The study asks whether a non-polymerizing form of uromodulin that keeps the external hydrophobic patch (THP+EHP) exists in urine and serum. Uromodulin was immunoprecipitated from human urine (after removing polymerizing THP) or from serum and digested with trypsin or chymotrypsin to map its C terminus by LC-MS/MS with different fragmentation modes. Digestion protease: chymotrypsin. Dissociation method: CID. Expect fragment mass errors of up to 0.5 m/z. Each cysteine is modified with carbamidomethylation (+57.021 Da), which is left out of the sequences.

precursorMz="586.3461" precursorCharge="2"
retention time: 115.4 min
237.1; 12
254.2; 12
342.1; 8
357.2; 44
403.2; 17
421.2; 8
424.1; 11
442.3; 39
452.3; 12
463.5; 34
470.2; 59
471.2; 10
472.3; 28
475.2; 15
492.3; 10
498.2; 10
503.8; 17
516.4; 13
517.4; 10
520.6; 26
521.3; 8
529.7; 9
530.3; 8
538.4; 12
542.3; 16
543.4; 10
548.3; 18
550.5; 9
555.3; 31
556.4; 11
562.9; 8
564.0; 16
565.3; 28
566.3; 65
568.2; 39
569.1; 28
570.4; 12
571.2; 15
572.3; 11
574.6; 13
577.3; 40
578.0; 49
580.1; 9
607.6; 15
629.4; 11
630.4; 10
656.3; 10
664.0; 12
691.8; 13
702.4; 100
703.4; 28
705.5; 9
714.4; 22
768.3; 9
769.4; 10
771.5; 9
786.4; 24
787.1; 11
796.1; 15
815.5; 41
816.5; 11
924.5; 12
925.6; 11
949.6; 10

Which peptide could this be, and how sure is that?
LDQILPRLGF
How sure: almost certain
Close rivals: none close

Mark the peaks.
492.3 [y4] | 702.4 [y6 +LP] | 815.5 [y7 +I] | 472.3 [y8^2 +Q] | 357.2 [b3 +LDQ] | 470.2 [b4 +I] | 949.6 [b8] | 452.3 [b4-18] | 565.3 [b5-18] | 442.3 [a4] | 475.2 [y4-17 or b8^2] | 577.3 [prec-18^2] | 471.2 [b4 iso1] | 703.4 [y6 iso1] | 816.5 [y7 iso1]

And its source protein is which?
Kallistatin (SERPINA4, P29622), residues 329 to 338.

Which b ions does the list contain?
b3, b4 and b8.

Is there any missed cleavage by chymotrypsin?
2 (after L1 and L8).